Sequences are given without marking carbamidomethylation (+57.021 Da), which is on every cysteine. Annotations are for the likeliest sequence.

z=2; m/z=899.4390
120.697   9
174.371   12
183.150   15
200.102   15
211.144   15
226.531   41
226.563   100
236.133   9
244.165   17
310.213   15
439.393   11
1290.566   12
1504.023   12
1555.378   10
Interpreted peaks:
ion	m/z
y2	244.165
b2	200.102
Sequence: AQPIVICNEDDEGIPK (60%); else anything else (40%)
Observed mass: 1796.863 Da

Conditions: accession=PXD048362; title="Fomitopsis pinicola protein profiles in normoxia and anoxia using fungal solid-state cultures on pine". The sample was prepared from Fomitopsis pinicola. Enzymatic digestion was performed using trypsin. Instrument of acquisition: Orbitrap Exploris 480.